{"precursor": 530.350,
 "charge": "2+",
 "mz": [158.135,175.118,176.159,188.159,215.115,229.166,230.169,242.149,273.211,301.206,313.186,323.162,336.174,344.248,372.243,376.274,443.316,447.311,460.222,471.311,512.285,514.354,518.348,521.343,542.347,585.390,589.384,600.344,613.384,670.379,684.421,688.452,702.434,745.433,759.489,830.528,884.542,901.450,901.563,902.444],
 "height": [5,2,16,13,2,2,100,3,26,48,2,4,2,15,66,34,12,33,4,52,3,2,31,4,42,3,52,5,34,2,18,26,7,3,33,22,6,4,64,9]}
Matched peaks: 376.274: y1 +K[+229.1629], 447.311: y2 +A, 518.348: y3 +A, 589.384: y4 +A, 688.452: y5 +V, 759.489: y6 +A, 301.206: b1 +[+229.1629]-A, 372.243: b2 +A, 471.311: b3 +V, 542.347: b4 +A, 613.384: b5 +A, 684.421: b6 +A, 273.211: a1, 344.248: a2, 443.316: a3, 514.354: a4, 585.390: a5, 521.343: precursor-H2O++, 242.149: int AVA, 313.186: int AVAA, 230.169: cleaved tag
Best candidate: [+229.1629]-AAVAAAK[+229.1629]
Estimated probability: 99%
Mods: a TMT 6/10/11-plex tag on the N-terminus and a TMT 6/10/11-plex tag on K7; Formula: C42[13C]8H88N10[15N]2O12; Intensity explained: 78%; Bond coverage: 6 of 6; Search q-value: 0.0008; Protein match: Histone H2B (NEMVEDRAFT_v1g219654, A7SYT4); Position in protein: 5-11; Order not fixed by the main ion series: none

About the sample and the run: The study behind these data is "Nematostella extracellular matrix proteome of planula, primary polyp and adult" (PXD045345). The sample derives from Nematostella vectensis. Digested with trypsin. Data were collected on Q Exactive.